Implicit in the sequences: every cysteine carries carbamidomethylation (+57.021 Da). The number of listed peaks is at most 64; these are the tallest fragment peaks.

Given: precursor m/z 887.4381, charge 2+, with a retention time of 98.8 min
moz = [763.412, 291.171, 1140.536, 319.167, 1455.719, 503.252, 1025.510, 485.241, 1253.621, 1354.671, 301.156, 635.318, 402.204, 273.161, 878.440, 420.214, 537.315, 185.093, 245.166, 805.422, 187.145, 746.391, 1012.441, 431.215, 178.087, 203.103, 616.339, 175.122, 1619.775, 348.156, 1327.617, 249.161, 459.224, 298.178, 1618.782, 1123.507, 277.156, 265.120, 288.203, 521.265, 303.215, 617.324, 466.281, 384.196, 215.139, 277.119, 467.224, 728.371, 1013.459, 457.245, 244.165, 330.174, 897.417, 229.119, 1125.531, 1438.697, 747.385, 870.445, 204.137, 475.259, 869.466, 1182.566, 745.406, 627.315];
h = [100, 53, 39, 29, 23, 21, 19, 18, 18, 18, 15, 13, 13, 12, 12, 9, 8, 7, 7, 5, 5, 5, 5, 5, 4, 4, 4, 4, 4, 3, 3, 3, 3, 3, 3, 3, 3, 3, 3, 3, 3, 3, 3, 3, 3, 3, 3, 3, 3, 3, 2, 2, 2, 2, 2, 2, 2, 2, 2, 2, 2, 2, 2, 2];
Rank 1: (+42.01)-LYTTIDFDPEAYRK
Assignment confidence: more likely than not
Neutral mass: 1772.862 Da
Peak labels: y6 (763.412), a2 (291.171), y9 (1140.536), b2 (319.167), y12 (1455.719), b4-H2O (503.252), y8 (1025.510), y10 (1253.621), y11 (1354.671), b2-H2O (301.156), b3-H2O (402.204), y7 (878.440), b3 (420.214), y4 (537.315), TT-H2O internal (185.093), TI-CO internal (187.145), y6-NH3 (746.391), y7-NH3(2+) (431.215), TT internal (203.103), b5-H2O (616.339), y13 13C (1619.775), y13 (1618.782), y9-NH3 (1123.507), YT internal (265.120), b4 (521.265), y2 (303.215), y3 (466.281), TI internal (215.139), ID internal (229.119), y12-NH3 (1438.697), y6-H2O (745.406), y10(2+) (627.315)

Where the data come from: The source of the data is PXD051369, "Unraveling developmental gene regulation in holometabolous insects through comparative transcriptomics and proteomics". The sample material stems from Bombyx mori. Sample details: material: whole animal; time: pupa, day 3 post-pupation; stage: pupa. The proteins had been digested by trypsin. Note that the data were acquired on Orbitrap Exploris 480 with HCD fragmentation.